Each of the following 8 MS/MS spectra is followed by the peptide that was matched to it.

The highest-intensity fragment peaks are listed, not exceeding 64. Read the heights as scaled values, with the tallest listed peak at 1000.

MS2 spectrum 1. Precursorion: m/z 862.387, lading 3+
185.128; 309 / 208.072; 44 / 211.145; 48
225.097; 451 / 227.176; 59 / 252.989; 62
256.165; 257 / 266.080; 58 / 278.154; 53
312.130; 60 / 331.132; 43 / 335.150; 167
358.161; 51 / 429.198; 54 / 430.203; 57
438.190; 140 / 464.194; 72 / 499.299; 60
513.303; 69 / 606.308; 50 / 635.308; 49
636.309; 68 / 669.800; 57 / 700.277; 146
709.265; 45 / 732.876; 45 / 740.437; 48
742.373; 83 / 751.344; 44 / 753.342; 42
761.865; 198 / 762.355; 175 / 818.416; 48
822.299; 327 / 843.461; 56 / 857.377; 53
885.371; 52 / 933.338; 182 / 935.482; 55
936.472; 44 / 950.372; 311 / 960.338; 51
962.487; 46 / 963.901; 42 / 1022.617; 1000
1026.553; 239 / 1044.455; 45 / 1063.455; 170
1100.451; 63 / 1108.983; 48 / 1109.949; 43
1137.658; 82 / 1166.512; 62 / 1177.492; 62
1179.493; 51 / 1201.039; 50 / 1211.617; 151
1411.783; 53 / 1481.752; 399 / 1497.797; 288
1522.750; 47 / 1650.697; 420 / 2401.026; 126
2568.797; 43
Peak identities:
- 335.150: y_2+
- 464.194: y_3+
- 822.299: y_6+
- 950.372: y_7+
- 1063.455: y_8+
- 1177.492: y_9+
- 1650.697: y_13+
- 1044.455: y_16++
- 1108.983: y_17++
- 2401.026: y_19+
- 1201.039: y_19++
- 185.128: b_2+
- 256.165: b_3+
- 935.482: b_8+
- 761.865: b_13++
- 818.416: b_14++
- 933.338: y_7-NH3+
- 885.371: y_14-H2O++
- 1100.451: y_17-NH3++
- 753.342: b_13-NH3++
- 438.190: internal YHH
Best hit: LAALEYHHPDNFNIQNEDEC[Carbamidomethyl]R [0.99]

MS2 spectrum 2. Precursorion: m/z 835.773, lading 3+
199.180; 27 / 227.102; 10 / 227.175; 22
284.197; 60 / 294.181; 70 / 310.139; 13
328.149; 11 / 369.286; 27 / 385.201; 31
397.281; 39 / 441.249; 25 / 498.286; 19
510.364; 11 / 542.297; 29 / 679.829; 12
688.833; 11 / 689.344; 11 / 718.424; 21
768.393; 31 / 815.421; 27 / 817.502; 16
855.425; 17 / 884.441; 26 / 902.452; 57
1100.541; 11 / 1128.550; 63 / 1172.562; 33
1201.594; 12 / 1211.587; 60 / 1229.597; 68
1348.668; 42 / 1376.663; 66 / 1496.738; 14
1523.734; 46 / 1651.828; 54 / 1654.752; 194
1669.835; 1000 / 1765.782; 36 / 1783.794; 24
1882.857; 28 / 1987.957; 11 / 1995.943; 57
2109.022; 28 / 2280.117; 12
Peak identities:
- 1654.752: y_15+
- 1783.794: y_16+
- 1882.857: y_17+
- 1995.943: y_18+
- 2109.022: y_19+
- 227.175: b_2+
- 284.197: b_3+
- 397.281: b_4+
- 510.364: b_5+
- 1765.782: y_16-H2O+
- 199.180: a_2+
- 369.286: a_4+
Best hit: ILGLILVEPC[Carbamidomethyl]GATSSFKEWGEAK [0.90]

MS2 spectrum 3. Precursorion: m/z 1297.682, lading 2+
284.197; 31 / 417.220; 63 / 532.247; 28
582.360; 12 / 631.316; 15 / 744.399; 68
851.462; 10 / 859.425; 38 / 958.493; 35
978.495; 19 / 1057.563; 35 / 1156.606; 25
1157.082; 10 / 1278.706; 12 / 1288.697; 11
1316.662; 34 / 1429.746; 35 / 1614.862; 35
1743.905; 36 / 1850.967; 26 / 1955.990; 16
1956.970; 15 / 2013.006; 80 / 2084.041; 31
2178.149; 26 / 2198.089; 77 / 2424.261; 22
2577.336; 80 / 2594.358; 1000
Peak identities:
- 417.220: y_3+
- 532.247: y_4+
- 631.316: y_5+
- 744.399: y_6+
- 859.425: y_7+
- 958.493: y_8+
- 1057.563: y_9+
- 1316.662: y_11+
- 1429.746: y_12+
- 1614.862: y_14+
- 1743.905: y_15+
- 1955.990: y_17+
- 978.495: y_17++
- 2013.006: y_18+
- 2084.041: y_19+
- 2198.089: y_20+
- 2424.261: y_22+
- 284.197: b_3+
- 582.360: b_6+
- 851.462: b_9+
- 1278.706: b_13+
- 1850.967: b_18+
- 2178.149: b_21+
- 2594.358: parent+
Best hit: VALINAGPDEGKLC[Carbamidomethyl]VVVDLVDQNR [0.99]

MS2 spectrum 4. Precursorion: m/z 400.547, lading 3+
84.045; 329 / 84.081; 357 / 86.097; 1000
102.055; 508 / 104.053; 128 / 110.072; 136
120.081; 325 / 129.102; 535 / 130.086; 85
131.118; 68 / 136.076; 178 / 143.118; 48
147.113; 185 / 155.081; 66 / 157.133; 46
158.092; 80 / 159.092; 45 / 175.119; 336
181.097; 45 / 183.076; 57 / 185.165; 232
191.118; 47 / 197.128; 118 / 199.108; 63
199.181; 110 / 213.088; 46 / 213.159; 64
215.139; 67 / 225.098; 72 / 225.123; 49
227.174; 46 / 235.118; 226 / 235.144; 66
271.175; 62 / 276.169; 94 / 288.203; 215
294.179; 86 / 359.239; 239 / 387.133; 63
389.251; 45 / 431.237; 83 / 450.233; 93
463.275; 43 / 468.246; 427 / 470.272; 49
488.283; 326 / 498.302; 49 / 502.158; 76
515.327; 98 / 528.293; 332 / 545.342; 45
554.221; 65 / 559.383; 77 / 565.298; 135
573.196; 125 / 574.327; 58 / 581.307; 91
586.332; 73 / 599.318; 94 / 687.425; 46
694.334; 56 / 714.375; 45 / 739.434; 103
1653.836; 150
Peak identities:
- 175.119: y_1+
- 288.203: y_2+
- 359.239: y_3+
- 488.283: y_4+
- 714.375: y_6+
- 158.092: y_1-NH3+
- 271.175: y_2-NH3+
- 470.272: y_4-H2O+
- 599.318: y_5-H2O+
- 225.123: b_2-H2O+
- 468.246: b_4-H2O+
- 235.118: b_4-NH3++
- 565.298: b_5-H2O+
- 694.334: b_6-H2O+
- 102.055: a_1+
- 215.139: a_2+
- 213.088: internal DP
- 84.045: imm(E-H2O)
- 84.081: imm(K-NH3)
- 86.097: imm(L/I)
Best hit: ELKDPEEALR [0.99]

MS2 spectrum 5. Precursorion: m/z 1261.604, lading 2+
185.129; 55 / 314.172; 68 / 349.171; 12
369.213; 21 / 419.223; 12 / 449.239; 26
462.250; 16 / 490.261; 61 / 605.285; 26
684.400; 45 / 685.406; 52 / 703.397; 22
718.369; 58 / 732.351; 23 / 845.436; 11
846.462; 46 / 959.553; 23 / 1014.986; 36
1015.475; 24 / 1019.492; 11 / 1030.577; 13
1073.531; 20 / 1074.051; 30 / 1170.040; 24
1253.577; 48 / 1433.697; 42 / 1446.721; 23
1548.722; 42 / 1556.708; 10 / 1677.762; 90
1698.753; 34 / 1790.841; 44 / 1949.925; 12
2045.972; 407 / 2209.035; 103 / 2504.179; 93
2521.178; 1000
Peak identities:
- 419.223: y_4+
- 490.261: y_5+
- 605.285: y_6+
- 718.369: y_7+
- 846.462: y_8+
- 959.553: y_9+
- 1030.577: y_10+
- 1433.697: y_13+
- 1548.722: y_14+
- 1677.762: y_15+
- 1790.841: y_16+
- 2045.972: y_19+
- 2209.035: y_20+
- 185.129: b_2+
- 314.172: b_3+
- 732.351: b_7+
- 845.436: b_8+
- 369.213: internal PSAI
Best hit: LAEYPSAIEDC[Carbamidomethyl]NEALKLDANSAK [0.99]

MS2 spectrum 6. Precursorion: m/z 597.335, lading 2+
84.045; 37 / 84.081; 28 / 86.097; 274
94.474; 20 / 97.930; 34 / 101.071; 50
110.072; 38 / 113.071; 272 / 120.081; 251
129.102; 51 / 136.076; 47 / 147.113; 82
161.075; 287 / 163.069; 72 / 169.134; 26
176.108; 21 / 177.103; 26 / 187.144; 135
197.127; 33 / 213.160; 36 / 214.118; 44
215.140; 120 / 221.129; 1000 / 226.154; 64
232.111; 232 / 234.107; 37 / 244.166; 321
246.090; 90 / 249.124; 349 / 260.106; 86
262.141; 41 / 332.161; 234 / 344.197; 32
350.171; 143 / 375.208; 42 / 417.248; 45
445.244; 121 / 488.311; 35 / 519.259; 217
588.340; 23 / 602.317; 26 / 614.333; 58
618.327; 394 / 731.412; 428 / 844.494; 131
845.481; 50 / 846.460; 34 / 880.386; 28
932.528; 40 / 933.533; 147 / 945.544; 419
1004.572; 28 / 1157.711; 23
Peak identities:
- 147.113: y_1+
- 244.166: y_2+
- 375.208: y_3+
- 519.259: y_5+
- 618.327: y_6+
- 731.412: y_7+
- 844.494: y_8+
- 945.544: y_9+
- 249.124: b_2+
- 350.171: b_3+
- 129.102: y_1-H2O+
- 226.154: y_2-H2O+
- 332.161: b_3-H2O+
- 445.244: b_4-H2O+
- 221.129: a_2+
- 187.144: internal TI-CO
- 197.127: internal TI-H2O
- 213.160: internal IV
- 215.140: internal TI
- 84.081: imm(K-NH3)
- 86.097: imm(L/I)
- 120.081: imm(F)
Best hit: TFTIIVGSMPK [0.99]

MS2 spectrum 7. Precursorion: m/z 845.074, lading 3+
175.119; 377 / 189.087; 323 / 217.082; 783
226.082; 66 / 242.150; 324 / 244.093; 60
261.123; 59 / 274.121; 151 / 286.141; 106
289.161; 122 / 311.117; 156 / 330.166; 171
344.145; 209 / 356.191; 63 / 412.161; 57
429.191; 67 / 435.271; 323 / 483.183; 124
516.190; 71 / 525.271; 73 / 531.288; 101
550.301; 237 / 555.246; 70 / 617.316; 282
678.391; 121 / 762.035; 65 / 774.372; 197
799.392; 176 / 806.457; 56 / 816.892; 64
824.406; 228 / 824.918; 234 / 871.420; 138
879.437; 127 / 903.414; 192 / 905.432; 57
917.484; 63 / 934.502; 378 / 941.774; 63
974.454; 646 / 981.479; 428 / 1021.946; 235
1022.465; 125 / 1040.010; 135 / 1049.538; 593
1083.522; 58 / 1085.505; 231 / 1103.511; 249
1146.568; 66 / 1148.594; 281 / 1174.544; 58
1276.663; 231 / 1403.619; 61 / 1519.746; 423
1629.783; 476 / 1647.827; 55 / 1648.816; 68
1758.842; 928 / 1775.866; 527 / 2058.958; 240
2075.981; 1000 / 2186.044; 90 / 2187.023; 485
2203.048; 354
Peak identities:
- 175.119: y_1+
- 435.271: y_3+
- 550.301: y_4+
- 678.391: y_5+
- 806.457: y_6+
- 934.502: y_7+
- 1049.538: y_8+
- 525.271: y_8++
- 1148.594: y_9+
- 1276.663: y_10+
- 1519.746: y_12+
- 1647.827: y_13+
- 824.406: y_13++
- 1775.866: y_14+
- 981.479: y_15++
- 2075.981: y_16+
- 217.082: b_2+
- 330.166: b_3+
- 917.484: y_7-NH3+
- 1629.783: y_13-H2O+
- 1758.842: y_14-NH3+
- 879.437: y_14-H2O++
- 2058.958: y_16-NH3+
- 2186.044: y_17-H2O+
- 2187.023: y_17-NH3+
- 555.246: b_5-NH3+
- 189.087: a_2+
- 226.082: internal NE-H2O
- 242.150: internal LQ
- 244.093: internal NE
- 356.191: internal LQN
- 429.191: internal QNW
Best hit: SELQNWQQNEQVDQQKDFIR [0.99]

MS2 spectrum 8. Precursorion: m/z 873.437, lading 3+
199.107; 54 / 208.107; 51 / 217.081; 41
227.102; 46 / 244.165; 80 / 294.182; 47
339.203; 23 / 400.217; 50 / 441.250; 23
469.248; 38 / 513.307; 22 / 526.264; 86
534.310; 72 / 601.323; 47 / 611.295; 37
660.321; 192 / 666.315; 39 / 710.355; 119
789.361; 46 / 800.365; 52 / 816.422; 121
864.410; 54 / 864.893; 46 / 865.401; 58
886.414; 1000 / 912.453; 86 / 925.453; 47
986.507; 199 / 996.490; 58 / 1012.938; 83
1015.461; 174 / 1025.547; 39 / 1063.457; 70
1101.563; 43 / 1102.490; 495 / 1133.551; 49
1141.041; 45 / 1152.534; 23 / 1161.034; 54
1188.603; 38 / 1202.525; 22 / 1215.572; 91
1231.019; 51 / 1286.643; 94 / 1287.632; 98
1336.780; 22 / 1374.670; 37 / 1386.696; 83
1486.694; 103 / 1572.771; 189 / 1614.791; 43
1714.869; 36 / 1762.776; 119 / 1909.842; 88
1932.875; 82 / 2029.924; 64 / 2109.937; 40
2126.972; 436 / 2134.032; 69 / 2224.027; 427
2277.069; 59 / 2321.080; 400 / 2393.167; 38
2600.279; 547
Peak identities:
- 660.321: y_6+
- 789.361: y_7+
- 886.414: y_8+
- 1015.461: y_9+
- 1102.490: y_10+
- 1215.572: y_11+
- 1486.694: y_14+
- 1614.791: y_15+
- 2393.167: y_22+
- 339.203: b_3+
- 208.107: b_2-H2O+
- 469.248: b_4-NH3+
- 526.264: b_5-NH3+
- 710.355: b_7-H2O+
- 986.507: b_9-H2O+
- 1286.643: b_12-H2O+
- 1287.632: b_12-NH3+
- 1386.696: b_13-NH3+
- 1714.869: b_16-H2O+
- 199.107: internal EP-CO
- 217.081: internal SE
- 227.102: internal EP
- 400.217: internal KGDV
Best hit: QPIFGANYIKGDVISEPEGGWQGR [0.90]

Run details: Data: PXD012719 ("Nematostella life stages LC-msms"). Species of origin: Nematostella vectensis. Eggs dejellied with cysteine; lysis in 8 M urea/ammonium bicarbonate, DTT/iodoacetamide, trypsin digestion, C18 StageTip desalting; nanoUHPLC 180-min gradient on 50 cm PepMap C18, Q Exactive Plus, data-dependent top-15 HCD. The digestion used trypsin. Charge deconvolution was applied to those fragments whose charge was readable.